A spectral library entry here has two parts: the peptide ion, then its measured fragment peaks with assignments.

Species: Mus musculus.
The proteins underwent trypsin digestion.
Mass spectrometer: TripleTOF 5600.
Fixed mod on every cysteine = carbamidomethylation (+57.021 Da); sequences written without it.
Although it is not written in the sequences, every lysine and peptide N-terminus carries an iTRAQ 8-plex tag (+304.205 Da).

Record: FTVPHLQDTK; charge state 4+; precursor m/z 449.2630
110.071[39.1%] H immonium
141.093[25.7%]
141.104[13.9%]
143.102[28.0%]
145.098[16.8%]
145.110[16.7%]
147.108[25.0%]
158.079[10.9%]
159.109[9.4%]
160.088[63.7%]
161.109[11.6%]
162.095[27.1%]
163.107[10.1%]
165.117[15.4%]
166.060[21.2%]
172.120[9.8%]
173.130[13.8%]
175.120[16.7%]
186.154[8.7%]
188.148[9.4%]
201.183[95.2%]
203.185[29.4%]
205.189[18.2%]
207.125[24.9%]
215.121[10.1%]
219.194[29.5%]
221.192[11.6%]
223.156[13.1%]
229.184[10.2%]
235.118[81.2%]
251.152[12.4%]
305.209[100.0%]
313.182[10.4%]
315.188[10.3%]
323.223[16.7%]
348.210[11.6%]
361.184[8.7%]
362.236[24.8%]
404.281[9.1%]
418.295[23.4%]
424.286[13.5%] a(1)
451.305[20.5%]
451.320[42.3%] y(1)
452.276[46.9%] b(1)
481.306[12.3%]
509.298[22.0%]
523.297[10.2%] y(6)^2+
535.311[31.6%] b(2)-H2O
535.329[9.4%] y(2)-NH3
552.369[9.8%] y(2)
553.326[29.1%] b(2)
591.290[21.0%] PHLQD internal
634.375[13.2%] b(3)-H2O
652.399[20.5%] b(3)
664.354[13.8%]
667.391[15.2%] y(3)
682.336[15.9%]
778.425[13.8%] y(4)-NH3
795.450[14.0%] y(4)
795.476[9.4%]
886.509[9.8%] b(5)
908.534[12.3%] y(5)
908.564[18.8%]
1142.633[12.5%] y(7)
Chance of being right: 99%

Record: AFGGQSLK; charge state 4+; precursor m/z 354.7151
101.070[3.7%] Q immonium
102.079[4.0%]
103.054[9.5%]
129.065[4.7%]
129.101[6.0%]
130.085[5.0%]
132.080[5.7%]
139.085[3.5%]
141.093[11.0%]
143.102[9.5%]
143.110[3.8%]
145.098[3.8%]
145.110[8.3%]
147.110[11.0%]
149.115[4.2%]
153.069[4.5%]
155.121[4.0%]
159.104[8.0%]
160.088[33.0%]
161.111[5.3%]
162.094[9.8%]
166.101[4.0%]
169.060[4.7%]
171.058[3.5%]
171.075[5.7%]
173.128[7.3%]
181.062[3.5%]
186.091[8.0%]
188.151[8.8%]
190.152[7.0%]
191.119[3.8%]
192.163[4.2%]
198.087[7.0%]
199.074[5.5%]
201.184[43.1%]
203.184[21.5%]
205.097[10.3%]
205.191[9.0%]
215.123[6.2%]
219.194[19.5%]
221.196[9.3%]
223.201[5.3%]
279.145[5.2%]
304.227[14.8%]
305.210[61.4%] cleaved tag
323.227[4.2%]
348.252[9.3%] a(1)
375.253[6.3%]
376.247[100.0%] b(1)
390.180[4.3%]
412.117[8.0%]
450.316[5.9%]
451.317[55.4%] y(1)
495.323[7.8%] a(2)
523.313[19.5%]
523.315[3.7%] b(2)
564.400[7.0%] y(2)
580.337[14.2%]
580.342[5.7%] b(3)
637.364[11.5%] b(4)
651.443[4.5%] y(3)
654.400[6.8%]
765.417[7.2%] b(5)
770.276[3.7%]
Chance of being right: 99%

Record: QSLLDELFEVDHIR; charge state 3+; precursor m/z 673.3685
110.071[54.4%] H immonium
141.098[38.1%]
160.091[43.5%]
175.120[27.3%] y(1)
200.080[23.2%]
201.188[32.7%]
246.248[29.3%]
255.089[32.7%]
305.217[32.6%]
316.167[23.2%]
379.299[27.2%]
405.281[17.9%] a(1)
408.244[17.8%]
418.297[21.8%]
425.262[66.8%] y(3)
433.271[54.4%] b(1)
440.283[21.8%]
452.286[81.6%]
463.301[21.8%]
486.277[17.8%]
502.299[27.2%] b(2)-H2O
520.310[45.0%] b(2)
533.303[28.7%]
551.341[27.2%]
598.359[17.8%]
609.408[21.8%]
618.398[21.8%]
633.384[43.6%] b(3)
639.360[52.0%] y(5)
699.416[16.4%]
706.474[100.0%]
736.423[19.8%]
750.407[16.3%]
768.406[43.5%] y(6)
807.466[21.9%]
861.506[59.9%] b(5)
915.458[17.8%] y(7)
915.516[17.8%]
916.494[32.6%]
953.514[83.1%]
953.569[27.2%]
955.518[23.3%]
990.523[59.9%] b(6)
1103.625[27.3%] b(7)
1213.684[17.8%]
1272.635[22.0%] y(10)
Chance of being right: 99%